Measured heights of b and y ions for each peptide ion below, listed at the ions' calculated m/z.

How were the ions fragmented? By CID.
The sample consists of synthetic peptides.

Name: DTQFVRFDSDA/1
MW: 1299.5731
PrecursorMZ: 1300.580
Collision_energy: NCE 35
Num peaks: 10
492.21 2 b4
747.38 4 b6
809.38 1 y7
894.45 18 b7
956.45 2 y8
1009.47 70 b8
1084.51 2 y9
1096.51 25 b9
1185.55 90 y10
1211.53 100 b10

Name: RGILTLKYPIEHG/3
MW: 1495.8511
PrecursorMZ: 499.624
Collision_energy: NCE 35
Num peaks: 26
213.10 13 y2
214.13 2 b2
228.12 1 y4^2
276.64 13 y5^2
327.21 3 b3
342.14 8 y3
358.17 29 y6^2
391.77 2 b7^2
422.22 11 y7^2
440.30 8 b4
455.22 20 y4
473.30 84 b8^2
478.76 9 y8^2
521.82 3 b9^2
529.29 2 y9^2
541.35 17 b5
552.28 100 y5
578.37 10 b10^2
585.83 3 y10^2
642.37 25 y11^2
654.43 65 b6
670.88 3 y12^2
715.34 58 y6
782.52 29 b7
843.44 9 y7
945.59 5 b8

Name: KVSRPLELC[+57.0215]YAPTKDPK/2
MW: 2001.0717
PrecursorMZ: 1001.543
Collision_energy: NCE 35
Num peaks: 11
685.39 2 y6
766.39 1 y13^2
810.48 3 b7
822.45 2 b14^2
879.96 100 b15^2
937.50 4 y16^2
1192.60 1 y10
1246.66 2 b10
1317.70 10 b11
1643.89 3 b14
1758.92 9 b15

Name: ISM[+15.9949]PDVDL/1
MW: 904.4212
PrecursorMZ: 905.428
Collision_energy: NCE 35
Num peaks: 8
348.16 2 b3
445.21 2 b4
558.28 100 y5
560.24 4 b5
659.31 42 b6
705.31 18 y6
774.33 42 b7
792.34 3 y7

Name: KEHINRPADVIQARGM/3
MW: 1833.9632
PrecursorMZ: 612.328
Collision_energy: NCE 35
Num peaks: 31
258.14 3 b2
281.64 1 y5^2
338.18 2 y6^2
389.72 4 b6^2
395.20 4 b3
434.22 5 y4
473.76 3 b8^2
480.75 3 y9^2
508.29 8 b4
529.28 6 y10^2
531.28 30 b9^2
562.28 16 y5
580.81 22 b10^2
607.33 2 y11^2
622.33 5 b5
637.35 7 b11^2
664.35 38 y12^2
675.36 11 y6
701.38 4 b12^2
720.89 60 y13^2
736.90 5 b13^2
774.43 25 y7
778.43 4 b6
789.42 100 y14^2
814.95 1 b14^2
843.46 2 b15^2
853.94 76 y15^2
889.46 3 y8
946.52 2 b8
960.49 1 y9
1057.55 6 y10

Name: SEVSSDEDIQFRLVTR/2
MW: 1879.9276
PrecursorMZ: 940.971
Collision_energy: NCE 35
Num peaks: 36
276.17 1 y2
316.15 2 b3
375.24 2 y3
403.18 2 b4
488.32 11 y4
490.21 2 b5
516.82 81 y8^2
574.33 21 y9^2
605.24 3 b6
638.85 100 y10^2
644.42 3 y5
696.37 12 y11^2
697.32 3 b12^2
734.28 4 b7
739.88 12 y12^2
753.86 3 b13^2
783.40 13 y13^2
791.49 9 y6
803.39 3 b14^2
832.93 68 y14^2
849.31 13 b8
853.92 12 b15^2
897.46 11 y15^2
919.55 16 y7
962.39 2 b9
1032.63 26 y8
1090.45 3 b10
1147.66 2 y9
1237.52 1 b11
1276.70 2 y10
1391.73 2 y11
1393.62 7 b12
1478.76 2 y12
1506.71 5 b13
1605.78 6 b14
1706.82 9 b15

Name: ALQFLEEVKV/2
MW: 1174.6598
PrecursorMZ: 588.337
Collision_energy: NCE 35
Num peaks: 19
185.13 3 b2
246.18 33 y2
313.19 10 b3
345.25 5 y3
432.25 1 y7^2
460.26 7 b4
474.29 9 y4
496.28 28 y8^2
529.80 55 b9^2
552.82 2 y9^2
573.34 27 b5
603.33 13 y5
702.38 34 b6
716.42 9 y6
831.42 10 b7
863.49 24 y7
930.49 100 b8
991.55 10 y8
1058.59 13 b9

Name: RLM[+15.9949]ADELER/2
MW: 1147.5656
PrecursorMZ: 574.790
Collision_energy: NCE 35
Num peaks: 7
175.12 11 y1
417.23 33 b3
546.29 100 y4
603.29 67 b5
732.35 33 y6
845.42 11 b7
974.46 44 b8

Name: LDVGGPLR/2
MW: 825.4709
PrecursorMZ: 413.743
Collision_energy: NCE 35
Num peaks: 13
175.12 17 y1
229.12 58 b2
288.20 5 y2
299.69 47 y6^2
328.19 38 b3
357.20 13 y7^2
385.26 41 y3
442.28 38 y4
499.30 100 y5
539.28 3 b6
598.37 98 y6
652.37 6 b7
713.39 10 y7

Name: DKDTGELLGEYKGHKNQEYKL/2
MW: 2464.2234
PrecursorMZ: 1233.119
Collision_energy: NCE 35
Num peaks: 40
423.26 2 y3
552.30 1 y4
611.29 2 b11^2
646.27 5 b6
680.36 3 y5
759.35 6 b7
794.40 12 y6
797.40 2 y13^2
836.42 2 b15^2
853.95 6 y14^2
872.44 12 b8
893.44 1 b16^2
910.49 4 y15^2
922.50 13 y7
929.46 4 b9
957.47 5 b17^2
975.01 2 y16^2
1003.52 8 y17^2
1021.99 25 b18^2
1054.04 96 y18^2
1058.50 15 b10
1059.56 15 y8
1103.52 44 b19^2
1111.56 24 y19^2
1116.58 39 y9
1167.57 100 b20^2
1175.61 97 y20^2
1221.56 4 b11
1244.67 7 y10
1349.66 21 b12
1406.68 5 b13
1407.74 27 y11
1536.78 6 y12
1543.74 14 b14
1593.80 35 y13
1671.83 15 b15
1706.89 12 y14
1785.88 4 b16
1819.97 9 y15
1913.94 3 b17